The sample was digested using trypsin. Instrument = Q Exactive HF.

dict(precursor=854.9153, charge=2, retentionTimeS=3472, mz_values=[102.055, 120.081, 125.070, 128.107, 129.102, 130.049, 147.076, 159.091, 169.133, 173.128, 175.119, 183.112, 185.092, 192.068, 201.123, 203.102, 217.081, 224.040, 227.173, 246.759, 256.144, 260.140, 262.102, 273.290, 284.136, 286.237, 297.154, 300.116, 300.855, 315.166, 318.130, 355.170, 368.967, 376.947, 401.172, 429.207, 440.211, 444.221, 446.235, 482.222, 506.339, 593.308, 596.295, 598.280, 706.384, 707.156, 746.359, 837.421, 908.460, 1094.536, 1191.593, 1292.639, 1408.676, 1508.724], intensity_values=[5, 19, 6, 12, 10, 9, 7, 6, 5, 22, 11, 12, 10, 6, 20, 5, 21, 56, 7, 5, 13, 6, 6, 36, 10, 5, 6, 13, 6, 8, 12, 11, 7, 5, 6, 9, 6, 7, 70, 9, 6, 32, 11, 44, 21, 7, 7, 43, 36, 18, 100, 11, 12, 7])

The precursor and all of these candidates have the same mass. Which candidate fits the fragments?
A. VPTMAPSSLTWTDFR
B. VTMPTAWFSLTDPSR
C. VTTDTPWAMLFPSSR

It is C, VTTDTPWAMLFPSSR. Number of matched b and y ions: 1 for A, 3 for B and 12 for C.

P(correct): 90%
Peaks accounted for: immonium F 120.081, immonium W 159.091, a2 173.128, y1 175.119, b2-H2O 183.112, int(PS) 185.092, b2 201.123, int(TT) 203.102, int(TD) 217.081, int(PW-CO) 256.144, int(PW) 284.136, int(TTD-H2O) 300.116, int(TTD) 318.130, y4-NH3 429.207, y4 446.235, y5 593.308, y10 2+ 596.295, y6 706.384, y13-NH3 2+ 746.359, y7 837.421, y8 908.460, y9 1094.536, y10 1191.593, y11 1292.639, y13 1508.724